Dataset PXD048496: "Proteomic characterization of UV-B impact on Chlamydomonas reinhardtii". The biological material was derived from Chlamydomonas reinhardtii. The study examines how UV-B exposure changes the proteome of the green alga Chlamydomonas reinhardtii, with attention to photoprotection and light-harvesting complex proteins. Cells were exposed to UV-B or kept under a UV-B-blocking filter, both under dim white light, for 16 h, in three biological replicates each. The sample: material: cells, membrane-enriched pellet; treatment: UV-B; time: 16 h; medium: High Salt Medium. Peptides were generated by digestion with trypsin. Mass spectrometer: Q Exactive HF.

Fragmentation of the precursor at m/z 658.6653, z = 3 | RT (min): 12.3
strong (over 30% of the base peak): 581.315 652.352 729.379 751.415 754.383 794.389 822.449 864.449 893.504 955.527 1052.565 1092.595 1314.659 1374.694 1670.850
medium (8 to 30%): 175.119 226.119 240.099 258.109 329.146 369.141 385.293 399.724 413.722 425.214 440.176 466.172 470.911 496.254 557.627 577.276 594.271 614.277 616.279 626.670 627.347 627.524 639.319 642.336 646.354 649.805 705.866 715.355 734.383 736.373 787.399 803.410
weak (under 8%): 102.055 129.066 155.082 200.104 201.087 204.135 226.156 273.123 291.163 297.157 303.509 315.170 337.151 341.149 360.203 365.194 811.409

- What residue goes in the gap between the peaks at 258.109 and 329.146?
  They sit 71.037 apart, and that matches alanine (A) (residue mass 71.037).

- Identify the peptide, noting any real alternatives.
  #1 AGEAQAEPQAQAAVAPATHR (99%)

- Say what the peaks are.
  751.415 y7, 581.315 y5, 652.352 y6, 893.504 y9, 822.449 y8, 1092.595 y11, 734.383 y7-NH3, 715.355 y14-NH3^2+, 425.214 int PQAQ, 440.176 b5-NH3, 240.099 b3-H2O, 175.119 y1, 496.254 int PQAQA, 329.146 b4, 258.109 b3, 297.157 int PQA, 291.163 y5^2+, 129.066 b2, 102.055 imm E

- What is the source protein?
  Nucleolar pre-ribosomal-associated protein 1 N-terminal domain-containing protein (CHLRE_02g074300v5, A0A2K3E009), residues 977 to 996.

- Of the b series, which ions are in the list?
  b2, b3 and b4.

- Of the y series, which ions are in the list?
  y1, y5, y6, y7, y8, y9 and y11.